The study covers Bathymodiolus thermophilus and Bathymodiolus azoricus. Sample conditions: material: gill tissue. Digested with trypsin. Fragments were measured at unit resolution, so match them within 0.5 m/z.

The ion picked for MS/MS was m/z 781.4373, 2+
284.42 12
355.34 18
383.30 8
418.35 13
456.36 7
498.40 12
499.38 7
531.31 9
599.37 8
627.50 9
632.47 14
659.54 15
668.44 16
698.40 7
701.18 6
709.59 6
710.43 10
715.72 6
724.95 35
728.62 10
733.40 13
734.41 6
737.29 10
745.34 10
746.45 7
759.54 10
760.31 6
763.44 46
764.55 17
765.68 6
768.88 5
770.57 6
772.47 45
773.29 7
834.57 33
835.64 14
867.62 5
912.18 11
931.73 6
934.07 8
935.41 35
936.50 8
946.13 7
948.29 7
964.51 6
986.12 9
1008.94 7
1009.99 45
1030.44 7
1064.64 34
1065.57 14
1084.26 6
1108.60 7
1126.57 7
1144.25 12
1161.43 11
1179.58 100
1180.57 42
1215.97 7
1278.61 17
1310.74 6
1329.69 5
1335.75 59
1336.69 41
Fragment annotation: b3 at 284.42, a4 at 355.34, b4 at 383.30, y4 at 418.35, b5 at 498.40, y5 at 531.31, a6 at 599.37, b6 at 627.50, y6 at 632.47, y13-H2O(2+) at 659.54, y13(2+) at 668.44, b7-H2O at 710.43, y14(2+) at 724.95, b7 at 728.62, y7 at 733.40, y7 13C at 734.41, precursor-H2O(2+) at 772.47, y8 at 834.57, y8 13C at 835.64, y9 at 935.41, y9 13C at 936.50, y10 at 1064.64, y10 13C at 1065.57, b11-H2O at 1126.57, y11 at 1179.58, y11 13C at 1180.57, y12 at 1278.61, b13-H2O at 1310.74, y13 at 1335.75, y13 13C at 1336.69
Peptide call: ILGVDETTTTIALSK
Reliability: secure
Other contenders: -
Mods: none
Molecular formula: C68H120N16O25
Precursor mass error: -0.6 ppm
Matched intensity: 66%
Bond coverage: 11 of 14
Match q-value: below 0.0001
Residues the ladder does not order: A12-K15